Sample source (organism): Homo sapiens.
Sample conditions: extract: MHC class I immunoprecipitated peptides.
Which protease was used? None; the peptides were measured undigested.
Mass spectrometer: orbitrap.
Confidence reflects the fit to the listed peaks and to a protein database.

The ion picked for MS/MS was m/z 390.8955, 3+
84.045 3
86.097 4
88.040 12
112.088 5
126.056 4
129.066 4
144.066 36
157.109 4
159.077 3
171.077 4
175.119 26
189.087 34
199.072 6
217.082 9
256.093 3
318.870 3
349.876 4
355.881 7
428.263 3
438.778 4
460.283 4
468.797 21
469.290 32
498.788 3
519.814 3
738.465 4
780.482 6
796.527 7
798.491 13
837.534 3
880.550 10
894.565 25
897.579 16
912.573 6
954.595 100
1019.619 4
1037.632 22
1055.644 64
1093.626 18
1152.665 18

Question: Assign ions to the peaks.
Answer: y1 (175.119), y6 (796.527), y7 (897.579), y8 (954.595), y8^3 (318.870), y9 (1055.644), b2 (217.082), b9^2 (498.788), y1-18 (157.109), y7-17 (880.550), y8-18^2 (468.797), y8-17^2 (469.290), y9-18 (1037.632), y9-17^2 (519.814), b2-18 (199.072), b3-18 (256.093), a1 (88.040), a2 (189.087), int. TG (159.077), int. GTLR (428.263), immonium L/I (86.097), immonium R-17 (112.088)

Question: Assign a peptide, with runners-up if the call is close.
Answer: DTGTLRPVRR - almost certain